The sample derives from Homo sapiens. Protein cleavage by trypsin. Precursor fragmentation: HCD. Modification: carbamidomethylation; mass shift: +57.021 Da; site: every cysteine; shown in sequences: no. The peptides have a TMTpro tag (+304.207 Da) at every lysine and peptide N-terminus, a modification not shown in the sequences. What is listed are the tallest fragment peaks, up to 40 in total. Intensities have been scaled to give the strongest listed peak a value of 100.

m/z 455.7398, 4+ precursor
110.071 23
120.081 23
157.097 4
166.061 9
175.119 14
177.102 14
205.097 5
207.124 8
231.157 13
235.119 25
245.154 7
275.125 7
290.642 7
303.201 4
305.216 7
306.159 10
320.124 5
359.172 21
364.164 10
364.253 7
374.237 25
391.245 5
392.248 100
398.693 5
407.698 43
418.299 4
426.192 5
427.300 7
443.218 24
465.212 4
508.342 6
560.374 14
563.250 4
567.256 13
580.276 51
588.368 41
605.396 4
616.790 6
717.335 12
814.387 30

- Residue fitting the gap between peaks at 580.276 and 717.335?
  The observed gap, 137.059, agrees with the residue mass of histidine (H), 137.059.

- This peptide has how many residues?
  Its length is 13 residues.

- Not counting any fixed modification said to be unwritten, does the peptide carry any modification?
  No modifications to list.

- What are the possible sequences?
  SPVVGFDPHHHMR [confident]

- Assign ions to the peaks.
  110.071 is imm(H), 120.081 is imm(F), 157.097 is VG internal, 175.119 is y1, 177.102 is GF-CO internal, 205.097 is GF internal, 207.124 is PH-CO internal, 235.119 is PH internal, 275.125 is HH internal, 290.642 is y4^2, 305.216 is intact tag, 306.159 is y2, 320.124 is GFD internal, 359.172 is y5^2, 364.253 is a1, 392.248 is b1, 407.698 is y6^2, 426.192 is y3-NH3, 443.218 is y3, 465.212 is y7^2, 560.374 is a3, 563.250 is y4-NH3, 567.256 is y9^2, 580.276 is y4, 588.368 is b3, 616.790 is y10^2, 717.335 is y5, 814.387 is y6

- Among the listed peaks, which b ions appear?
  b1 and b3.

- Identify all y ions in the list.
  y1, y2, y3, y4, y5, y6, y7, y9 and y10.